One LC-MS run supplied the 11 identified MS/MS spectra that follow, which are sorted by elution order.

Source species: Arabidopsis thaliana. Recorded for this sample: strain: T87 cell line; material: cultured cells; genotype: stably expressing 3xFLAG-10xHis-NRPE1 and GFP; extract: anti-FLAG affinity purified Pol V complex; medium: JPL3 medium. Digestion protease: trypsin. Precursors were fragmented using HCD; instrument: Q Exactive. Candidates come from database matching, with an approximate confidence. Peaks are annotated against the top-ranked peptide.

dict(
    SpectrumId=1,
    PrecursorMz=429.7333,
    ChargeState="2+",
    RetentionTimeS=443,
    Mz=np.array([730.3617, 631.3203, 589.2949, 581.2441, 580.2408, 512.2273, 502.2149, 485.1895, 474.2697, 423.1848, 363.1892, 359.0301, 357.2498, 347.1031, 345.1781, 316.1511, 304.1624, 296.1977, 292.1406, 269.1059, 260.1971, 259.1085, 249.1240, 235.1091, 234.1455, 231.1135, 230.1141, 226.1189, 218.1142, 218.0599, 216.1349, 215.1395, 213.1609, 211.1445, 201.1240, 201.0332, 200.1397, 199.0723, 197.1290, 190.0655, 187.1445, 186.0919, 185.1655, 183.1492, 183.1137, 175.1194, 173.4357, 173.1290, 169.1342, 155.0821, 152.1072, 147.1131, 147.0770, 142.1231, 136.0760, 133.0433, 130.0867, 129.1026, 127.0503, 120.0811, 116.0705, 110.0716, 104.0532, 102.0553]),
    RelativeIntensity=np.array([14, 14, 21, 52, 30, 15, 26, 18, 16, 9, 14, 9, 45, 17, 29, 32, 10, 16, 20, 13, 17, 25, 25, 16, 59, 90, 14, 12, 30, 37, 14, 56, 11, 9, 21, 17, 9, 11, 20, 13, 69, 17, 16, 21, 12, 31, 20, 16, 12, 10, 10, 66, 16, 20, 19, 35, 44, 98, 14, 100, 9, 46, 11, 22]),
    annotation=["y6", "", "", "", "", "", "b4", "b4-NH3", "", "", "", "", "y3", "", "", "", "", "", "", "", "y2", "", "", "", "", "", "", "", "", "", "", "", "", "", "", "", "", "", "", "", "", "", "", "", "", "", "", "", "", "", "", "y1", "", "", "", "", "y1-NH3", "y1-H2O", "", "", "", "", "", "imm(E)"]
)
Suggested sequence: KEEDPLK, fairly high, 90%

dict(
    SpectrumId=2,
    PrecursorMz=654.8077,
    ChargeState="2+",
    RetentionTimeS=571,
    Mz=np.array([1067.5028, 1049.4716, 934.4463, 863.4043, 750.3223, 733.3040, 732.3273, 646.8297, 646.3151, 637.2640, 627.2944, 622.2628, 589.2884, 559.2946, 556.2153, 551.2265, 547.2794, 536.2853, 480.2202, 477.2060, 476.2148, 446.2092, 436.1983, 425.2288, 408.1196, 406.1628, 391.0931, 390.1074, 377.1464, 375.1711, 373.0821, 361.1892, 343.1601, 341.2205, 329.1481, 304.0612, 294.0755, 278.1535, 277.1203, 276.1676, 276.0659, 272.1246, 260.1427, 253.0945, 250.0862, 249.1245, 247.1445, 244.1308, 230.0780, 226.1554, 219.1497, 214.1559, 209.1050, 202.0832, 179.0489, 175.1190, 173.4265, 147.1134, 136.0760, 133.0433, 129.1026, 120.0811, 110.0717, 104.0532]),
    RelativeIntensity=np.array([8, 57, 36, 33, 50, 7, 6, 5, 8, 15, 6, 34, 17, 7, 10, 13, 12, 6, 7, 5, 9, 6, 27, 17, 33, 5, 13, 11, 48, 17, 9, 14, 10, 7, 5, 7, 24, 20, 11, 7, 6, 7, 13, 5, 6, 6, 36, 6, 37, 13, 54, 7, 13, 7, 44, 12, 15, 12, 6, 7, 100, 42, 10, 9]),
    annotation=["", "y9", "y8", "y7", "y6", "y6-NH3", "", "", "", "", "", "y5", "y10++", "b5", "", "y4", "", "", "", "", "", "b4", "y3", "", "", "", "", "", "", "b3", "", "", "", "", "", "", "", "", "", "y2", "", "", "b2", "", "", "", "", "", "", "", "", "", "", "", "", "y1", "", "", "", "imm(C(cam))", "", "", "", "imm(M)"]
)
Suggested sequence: MKDALQADC[Carbamidomethyl]TR, high, 99%

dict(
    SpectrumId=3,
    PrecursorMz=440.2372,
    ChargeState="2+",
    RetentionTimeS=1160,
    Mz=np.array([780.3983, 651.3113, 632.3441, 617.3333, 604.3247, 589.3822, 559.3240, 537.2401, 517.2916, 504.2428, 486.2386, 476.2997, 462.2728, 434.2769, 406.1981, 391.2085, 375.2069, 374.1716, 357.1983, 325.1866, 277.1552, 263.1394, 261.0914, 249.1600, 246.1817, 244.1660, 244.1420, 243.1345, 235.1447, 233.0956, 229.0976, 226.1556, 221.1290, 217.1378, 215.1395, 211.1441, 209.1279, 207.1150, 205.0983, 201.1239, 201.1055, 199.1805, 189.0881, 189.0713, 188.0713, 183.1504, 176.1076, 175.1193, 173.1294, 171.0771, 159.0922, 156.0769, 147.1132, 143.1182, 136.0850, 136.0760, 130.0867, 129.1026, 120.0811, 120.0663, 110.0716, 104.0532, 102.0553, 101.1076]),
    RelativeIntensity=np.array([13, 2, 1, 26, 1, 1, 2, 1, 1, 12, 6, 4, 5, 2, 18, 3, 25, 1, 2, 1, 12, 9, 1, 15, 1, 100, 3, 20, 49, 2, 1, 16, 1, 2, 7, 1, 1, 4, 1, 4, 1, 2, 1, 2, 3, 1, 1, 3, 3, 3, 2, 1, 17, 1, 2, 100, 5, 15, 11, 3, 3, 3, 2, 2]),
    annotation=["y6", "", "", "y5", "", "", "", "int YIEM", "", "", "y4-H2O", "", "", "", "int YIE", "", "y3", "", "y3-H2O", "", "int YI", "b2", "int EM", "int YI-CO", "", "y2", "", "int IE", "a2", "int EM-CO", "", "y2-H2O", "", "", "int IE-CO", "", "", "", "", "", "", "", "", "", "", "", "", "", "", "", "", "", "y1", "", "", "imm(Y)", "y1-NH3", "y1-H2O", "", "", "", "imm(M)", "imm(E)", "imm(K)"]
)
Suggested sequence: VYIEMPK, high, 98%

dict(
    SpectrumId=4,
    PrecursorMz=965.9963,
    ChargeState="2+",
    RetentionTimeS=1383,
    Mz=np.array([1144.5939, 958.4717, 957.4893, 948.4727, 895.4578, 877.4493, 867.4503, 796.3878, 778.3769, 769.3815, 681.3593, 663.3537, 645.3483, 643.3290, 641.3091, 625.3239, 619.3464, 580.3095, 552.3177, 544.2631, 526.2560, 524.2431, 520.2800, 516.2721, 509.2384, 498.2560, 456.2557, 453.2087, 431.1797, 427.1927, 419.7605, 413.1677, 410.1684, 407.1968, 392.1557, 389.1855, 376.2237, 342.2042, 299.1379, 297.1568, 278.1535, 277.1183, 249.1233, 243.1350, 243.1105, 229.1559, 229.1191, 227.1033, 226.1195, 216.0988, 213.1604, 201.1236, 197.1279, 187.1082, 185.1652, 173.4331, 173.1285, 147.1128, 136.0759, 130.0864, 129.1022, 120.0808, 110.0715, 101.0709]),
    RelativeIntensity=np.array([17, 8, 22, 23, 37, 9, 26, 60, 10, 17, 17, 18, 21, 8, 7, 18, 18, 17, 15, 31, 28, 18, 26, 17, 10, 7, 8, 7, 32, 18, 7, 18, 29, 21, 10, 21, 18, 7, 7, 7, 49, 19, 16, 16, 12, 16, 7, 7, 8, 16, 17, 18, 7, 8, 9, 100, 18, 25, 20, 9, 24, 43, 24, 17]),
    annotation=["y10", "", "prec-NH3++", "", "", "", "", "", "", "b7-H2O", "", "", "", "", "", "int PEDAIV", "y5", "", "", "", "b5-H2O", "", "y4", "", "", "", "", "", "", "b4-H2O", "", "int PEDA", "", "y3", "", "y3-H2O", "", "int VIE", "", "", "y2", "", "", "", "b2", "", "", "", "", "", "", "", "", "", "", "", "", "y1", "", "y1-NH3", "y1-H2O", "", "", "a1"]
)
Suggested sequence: QNTTVDKPEDAIVIEMK, high, 99%

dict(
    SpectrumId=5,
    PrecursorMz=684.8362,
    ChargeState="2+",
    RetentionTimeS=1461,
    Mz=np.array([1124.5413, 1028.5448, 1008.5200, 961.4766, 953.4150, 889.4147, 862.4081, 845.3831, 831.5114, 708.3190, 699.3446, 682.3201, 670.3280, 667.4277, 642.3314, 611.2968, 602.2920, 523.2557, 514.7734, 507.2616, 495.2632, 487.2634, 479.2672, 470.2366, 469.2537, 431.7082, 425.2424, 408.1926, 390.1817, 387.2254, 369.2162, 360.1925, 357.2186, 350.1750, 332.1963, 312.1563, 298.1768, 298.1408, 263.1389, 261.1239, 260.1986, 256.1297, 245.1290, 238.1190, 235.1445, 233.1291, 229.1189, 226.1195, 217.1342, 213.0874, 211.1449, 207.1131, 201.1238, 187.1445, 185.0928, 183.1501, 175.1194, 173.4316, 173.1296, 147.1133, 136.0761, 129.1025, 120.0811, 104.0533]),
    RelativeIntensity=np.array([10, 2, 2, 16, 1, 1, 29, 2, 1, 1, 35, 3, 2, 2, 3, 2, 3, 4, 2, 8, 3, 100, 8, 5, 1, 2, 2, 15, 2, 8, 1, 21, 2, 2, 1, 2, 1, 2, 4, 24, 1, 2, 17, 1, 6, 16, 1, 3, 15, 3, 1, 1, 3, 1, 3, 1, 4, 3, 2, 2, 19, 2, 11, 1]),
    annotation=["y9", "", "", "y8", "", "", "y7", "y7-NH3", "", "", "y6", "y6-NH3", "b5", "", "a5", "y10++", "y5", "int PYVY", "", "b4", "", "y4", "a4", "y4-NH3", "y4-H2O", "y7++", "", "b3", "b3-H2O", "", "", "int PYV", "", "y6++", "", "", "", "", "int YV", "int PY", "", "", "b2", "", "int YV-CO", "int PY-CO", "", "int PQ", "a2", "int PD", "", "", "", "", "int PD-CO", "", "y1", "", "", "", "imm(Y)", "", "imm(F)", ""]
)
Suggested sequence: FPYVYPDPQSR, high, 99%

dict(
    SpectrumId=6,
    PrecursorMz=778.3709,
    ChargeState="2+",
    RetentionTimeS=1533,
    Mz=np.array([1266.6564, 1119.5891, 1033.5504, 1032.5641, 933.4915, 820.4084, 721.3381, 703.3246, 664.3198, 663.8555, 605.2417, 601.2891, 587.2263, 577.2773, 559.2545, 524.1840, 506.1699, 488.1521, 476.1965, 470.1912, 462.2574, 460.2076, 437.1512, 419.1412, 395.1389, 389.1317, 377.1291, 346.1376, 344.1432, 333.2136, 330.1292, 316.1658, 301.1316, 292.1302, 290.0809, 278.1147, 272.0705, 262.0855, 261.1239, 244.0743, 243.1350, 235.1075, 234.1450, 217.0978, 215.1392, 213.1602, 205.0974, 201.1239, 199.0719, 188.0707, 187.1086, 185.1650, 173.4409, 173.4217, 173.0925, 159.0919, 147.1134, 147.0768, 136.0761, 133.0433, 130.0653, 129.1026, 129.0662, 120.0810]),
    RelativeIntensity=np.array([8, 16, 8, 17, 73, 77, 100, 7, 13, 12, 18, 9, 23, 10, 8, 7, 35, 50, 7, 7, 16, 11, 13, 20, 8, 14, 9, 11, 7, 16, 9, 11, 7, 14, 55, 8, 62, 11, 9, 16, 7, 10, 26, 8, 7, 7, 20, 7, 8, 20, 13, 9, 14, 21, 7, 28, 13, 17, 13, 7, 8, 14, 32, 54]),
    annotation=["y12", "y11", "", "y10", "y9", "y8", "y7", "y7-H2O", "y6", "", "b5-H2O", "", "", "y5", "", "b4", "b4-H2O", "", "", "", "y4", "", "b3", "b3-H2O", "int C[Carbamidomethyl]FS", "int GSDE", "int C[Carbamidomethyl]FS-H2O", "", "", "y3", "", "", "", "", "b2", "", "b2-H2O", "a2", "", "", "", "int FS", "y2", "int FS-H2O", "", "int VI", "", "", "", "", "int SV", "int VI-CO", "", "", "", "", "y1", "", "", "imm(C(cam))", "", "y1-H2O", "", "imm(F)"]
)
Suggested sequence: EC[Carbamidomethyl]FSVIVGSDEVSK, high, 99%

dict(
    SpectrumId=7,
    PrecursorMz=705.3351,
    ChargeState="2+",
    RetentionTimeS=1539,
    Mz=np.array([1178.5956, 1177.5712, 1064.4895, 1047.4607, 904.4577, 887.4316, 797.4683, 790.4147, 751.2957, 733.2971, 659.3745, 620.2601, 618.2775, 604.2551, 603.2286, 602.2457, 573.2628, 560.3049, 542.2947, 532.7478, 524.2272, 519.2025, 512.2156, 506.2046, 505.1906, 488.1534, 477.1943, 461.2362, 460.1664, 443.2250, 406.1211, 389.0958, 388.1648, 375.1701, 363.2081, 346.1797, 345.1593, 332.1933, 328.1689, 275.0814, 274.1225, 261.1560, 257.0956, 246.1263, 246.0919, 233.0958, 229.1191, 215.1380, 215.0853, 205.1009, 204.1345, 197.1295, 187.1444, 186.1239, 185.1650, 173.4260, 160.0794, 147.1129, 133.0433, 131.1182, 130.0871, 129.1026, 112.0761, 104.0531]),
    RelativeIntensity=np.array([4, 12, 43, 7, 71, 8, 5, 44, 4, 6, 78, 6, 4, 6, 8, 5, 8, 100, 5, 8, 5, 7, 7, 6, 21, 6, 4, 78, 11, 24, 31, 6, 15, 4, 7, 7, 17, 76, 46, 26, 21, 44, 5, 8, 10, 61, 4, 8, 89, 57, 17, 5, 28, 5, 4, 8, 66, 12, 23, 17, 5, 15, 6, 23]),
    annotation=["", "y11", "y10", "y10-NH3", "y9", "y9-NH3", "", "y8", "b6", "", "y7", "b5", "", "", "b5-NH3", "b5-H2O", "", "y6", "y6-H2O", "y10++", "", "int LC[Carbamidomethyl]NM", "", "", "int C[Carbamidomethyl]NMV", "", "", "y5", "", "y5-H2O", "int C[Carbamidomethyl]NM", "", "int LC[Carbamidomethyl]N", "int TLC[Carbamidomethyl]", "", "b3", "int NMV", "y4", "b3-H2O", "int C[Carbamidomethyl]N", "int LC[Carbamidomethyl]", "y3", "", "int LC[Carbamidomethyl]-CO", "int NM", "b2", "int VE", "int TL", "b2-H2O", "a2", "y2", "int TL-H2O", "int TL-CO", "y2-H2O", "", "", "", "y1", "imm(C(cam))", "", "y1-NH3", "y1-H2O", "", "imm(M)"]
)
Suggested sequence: MTLC[Carbamidomethyl]NMVVEAGGK, high, 99%

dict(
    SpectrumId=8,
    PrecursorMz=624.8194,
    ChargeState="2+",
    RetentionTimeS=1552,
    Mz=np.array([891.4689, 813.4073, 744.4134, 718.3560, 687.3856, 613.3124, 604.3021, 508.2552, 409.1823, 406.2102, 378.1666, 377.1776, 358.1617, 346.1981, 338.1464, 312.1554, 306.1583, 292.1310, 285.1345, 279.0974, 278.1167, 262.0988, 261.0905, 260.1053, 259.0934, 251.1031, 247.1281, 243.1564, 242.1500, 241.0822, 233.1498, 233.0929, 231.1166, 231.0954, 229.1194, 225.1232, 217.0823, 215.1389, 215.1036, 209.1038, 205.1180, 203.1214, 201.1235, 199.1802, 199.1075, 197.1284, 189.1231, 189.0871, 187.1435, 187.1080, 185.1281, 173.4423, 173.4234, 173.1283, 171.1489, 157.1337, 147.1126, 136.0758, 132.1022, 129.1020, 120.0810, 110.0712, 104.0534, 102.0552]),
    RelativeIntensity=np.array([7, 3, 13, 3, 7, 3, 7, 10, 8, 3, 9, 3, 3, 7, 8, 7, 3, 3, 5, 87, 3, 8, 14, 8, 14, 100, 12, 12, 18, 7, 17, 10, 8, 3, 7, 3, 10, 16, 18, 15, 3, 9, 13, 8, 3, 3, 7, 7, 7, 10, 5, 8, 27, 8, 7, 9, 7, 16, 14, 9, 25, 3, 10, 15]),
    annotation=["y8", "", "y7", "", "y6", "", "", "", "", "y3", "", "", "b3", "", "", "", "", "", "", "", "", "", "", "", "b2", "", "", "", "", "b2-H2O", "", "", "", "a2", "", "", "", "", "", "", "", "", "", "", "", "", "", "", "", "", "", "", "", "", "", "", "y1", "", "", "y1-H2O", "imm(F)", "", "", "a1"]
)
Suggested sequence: EEVFGPALC[Carbamidomethyl]VK, fairly high, 90%

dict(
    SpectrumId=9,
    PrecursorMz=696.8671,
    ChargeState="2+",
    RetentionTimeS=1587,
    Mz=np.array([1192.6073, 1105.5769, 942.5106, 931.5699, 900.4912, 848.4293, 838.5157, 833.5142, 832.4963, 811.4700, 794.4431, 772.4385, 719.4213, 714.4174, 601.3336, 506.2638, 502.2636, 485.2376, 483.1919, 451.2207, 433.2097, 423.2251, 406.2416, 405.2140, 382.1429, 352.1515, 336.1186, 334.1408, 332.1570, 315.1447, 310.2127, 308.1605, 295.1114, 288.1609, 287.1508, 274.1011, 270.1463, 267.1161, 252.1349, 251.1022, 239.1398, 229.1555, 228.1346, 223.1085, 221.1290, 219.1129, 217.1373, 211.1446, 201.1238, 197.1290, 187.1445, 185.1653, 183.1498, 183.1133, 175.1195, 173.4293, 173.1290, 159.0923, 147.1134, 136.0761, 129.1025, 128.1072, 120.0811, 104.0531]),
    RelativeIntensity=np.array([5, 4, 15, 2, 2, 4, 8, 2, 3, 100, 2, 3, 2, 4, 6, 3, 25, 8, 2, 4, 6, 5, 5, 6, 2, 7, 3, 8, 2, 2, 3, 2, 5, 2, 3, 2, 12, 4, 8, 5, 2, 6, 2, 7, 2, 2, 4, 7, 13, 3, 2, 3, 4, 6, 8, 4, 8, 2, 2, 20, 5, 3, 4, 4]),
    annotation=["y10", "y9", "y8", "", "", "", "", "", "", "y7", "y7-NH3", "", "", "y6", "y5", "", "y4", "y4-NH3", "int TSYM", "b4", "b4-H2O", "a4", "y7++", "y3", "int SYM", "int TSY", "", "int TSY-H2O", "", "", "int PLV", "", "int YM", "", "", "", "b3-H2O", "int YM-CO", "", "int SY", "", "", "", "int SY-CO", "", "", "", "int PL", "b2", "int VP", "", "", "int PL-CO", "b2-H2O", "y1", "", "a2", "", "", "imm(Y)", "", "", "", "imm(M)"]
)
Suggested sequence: VTSYMPLVPTER, high, 99%

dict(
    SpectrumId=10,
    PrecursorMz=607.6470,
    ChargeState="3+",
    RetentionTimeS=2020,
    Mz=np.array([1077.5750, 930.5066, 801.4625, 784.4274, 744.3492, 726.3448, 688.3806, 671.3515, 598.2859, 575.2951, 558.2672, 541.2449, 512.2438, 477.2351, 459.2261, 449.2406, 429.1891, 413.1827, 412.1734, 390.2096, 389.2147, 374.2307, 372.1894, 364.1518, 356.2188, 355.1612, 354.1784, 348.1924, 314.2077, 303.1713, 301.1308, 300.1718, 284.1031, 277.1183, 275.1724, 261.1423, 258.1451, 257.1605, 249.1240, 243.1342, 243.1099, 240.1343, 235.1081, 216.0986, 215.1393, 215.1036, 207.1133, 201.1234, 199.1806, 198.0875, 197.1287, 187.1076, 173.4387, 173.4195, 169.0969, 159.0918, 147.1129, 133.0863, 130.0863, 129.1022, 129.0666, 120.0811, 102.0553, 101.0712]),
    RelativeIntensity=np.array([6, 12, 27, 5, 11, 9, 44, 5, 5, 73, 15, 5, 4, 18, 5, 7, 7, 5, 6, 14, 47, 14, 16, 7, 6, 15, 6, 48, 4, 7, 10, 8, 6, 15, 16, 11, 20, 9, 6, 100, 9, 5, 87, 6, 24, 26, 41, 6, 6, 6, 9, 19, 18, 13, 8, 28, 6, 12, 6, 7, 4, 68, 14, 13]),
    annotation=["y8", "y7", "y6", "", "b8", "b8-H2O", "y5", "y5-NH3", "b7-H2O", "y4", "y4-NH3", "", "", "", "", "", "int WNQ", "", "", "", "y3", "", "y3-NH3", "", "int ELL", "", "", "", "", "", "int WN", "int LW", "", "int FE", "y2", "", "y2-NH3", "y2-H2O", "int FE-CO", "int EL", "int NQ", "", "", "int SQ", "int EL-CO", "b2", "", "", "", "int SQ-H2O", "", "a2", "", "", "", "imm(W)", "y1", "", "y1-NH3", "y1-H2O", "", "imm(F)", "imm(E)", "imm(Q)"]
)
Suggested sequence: VDVGTGSQFELLWNQK, high, 99%

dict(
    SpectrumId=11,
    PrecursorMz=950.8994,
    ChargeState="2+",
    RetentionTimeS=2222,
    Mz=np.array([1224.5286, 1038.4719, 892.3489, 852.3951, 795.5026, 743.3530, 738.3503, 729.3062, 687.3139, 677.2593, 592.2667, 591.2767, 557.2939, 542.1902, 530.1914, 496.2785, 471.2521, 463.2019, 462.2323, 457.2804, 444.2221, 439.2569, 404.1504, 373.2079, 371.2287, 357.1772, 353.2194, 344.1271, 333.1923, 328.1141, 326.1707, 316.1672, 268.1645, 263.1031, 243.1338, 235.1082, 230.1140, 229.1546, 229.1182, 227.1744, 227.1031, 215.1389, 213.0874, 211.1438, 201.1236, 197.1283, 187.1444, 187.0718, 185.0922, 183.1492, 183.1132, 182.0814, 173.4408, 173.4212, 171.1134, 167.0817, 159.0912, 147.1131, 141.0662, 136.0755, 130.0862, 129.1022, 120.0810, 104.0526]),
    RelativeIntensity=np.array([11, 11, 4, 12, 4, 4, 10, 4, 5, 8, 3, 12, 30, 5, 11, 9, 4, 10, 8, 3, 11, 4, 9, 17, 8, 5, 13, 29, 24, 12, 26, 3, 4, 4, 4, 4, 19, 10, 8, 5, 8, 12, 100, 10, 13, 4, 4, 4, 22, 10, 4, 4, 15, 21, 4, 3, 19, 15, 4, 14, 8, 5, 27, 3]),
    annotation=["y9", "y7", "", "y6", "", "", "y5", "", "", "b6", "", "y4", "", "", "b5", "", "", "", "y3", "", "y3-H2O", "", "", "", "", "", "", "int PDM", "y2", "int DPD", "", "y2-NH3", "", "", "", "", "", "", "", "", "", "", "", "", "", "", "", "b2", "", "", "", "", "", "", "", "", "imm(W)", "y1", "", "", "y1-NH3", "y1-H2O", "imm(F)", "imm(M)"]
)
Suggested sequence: ADPDMFGEWNFEEWK, high, 99%